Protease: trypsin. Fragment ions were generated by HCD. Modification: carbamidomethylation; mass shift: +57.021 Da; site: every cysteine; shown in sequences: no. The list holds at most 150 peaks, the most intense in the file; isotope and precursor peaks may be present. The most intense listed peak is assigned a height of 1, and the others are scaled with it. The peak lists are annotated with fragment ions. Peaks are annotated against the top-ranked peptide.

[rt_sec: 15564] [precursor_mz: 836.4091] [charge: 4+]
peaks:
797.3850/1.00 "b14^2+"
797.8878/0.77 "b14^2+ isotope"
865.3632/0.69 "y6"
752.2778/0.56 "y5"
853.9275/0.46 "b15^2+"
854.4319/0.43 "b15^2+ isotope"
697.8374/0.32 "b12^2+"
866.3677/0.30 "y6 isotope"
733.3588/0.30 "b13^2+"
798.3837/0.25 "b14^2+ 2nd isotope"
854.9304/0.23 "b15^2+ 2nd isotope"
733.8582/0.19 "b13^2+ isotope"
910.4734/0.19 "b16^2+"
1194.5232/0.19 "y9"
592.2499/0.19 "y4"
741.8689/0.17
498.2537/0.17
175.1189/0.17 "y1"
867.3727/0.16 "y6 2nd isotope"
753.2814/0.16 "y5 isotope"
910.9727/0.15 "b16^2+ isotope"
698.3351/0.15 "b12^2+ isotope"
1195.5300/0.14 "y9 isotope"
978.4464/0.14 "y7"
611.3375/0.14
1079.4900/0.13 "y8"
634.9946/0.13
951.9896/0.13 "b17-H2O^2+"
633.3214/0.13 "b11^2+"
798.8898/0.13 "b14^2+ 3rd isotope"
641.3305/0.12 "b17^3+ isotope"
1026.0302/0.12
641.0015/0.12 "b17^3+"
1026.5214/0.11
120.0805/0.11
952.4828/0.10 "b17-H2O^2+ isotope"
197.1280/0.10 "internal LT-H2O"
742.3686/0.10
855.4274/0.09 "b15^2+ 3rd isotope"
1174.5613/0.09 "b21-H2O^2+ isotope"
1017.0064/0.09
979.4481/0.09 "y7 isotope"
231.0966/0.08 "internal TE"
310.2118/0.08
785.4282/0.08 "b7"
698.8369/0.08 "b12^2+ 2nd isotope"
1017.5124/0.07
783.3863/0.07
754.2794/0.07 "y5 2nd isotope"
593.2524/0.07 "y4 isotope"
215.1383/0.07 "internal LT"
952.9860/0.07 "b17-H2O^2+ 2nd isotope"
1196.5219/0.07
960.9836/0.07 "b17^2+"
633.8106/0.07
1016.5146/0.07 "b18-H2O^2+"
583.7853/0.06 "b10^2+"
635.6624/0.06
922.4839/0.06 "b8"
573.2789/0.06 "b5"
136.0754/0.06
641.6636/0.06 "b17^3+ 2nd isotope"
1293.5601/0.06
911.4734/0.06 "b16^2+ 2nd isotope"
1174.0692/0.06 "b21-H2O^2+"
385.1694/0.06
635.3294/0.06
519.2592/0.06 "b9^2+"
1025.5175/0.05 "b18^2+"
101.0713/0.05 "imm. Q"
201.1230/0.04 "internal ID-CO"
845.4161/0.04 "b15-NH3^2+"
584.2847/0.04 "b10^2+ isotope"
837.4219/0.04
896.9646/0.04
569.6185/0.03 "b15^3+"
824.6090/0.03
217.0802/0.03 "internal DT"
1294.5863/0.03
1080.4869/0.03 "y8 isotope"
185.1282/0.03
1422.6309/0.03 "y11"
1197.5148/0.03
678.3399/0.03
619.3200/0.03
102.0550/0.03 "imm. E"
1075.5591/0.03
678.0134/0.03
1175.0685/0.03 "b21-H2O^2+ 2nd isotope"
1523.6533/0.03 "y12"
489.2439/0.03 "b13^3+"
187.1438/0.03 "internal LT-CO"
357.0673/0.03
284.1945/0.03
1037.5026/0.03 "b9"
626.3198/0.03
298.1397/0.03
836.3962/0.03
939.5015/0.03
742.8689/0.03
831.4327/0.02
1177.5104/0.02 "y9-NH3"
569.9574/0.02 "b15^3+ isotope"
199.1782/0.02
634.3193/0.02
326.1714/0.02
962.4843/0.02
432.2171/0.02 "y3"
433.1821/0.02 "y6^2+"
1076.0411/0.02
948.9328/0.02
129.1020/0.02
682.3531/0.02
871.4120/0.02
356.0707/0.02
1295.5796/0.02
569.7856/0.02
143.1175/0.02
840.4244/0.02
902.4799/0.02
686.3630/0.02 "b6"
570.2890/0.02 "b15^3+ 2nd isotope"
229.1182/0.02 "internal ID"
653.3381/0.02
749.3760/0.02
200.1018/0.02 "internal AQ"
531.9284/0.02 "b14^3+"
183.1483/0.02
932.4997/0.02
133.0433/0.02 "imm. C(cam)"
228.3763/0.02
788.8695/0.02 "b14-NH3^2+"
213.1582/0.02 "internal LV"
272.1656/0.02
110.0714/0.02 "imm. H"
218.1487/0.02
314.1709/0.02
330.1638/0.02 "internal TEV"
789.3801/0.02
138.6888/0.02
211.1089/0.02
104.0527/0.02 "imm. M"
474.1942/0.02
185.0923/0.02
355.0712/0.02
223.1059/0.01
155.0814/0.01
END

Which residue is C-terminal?
Arginine [R].

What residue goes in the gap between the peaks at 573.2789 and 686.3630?
A difference of 113.0841 is observed; it matches leucine or isoleucine (L/I), residue mass 113.0841.

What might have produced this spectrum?
RMGIDLVHDEVEAQLLTEVDTILCCQER (prob. 0.99)

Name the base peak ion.
The peak at m/z 797.3850 belongs to b14^2+, i.e. the first 14 residues (RMGIDLVHDEVEAQ), charge 2+.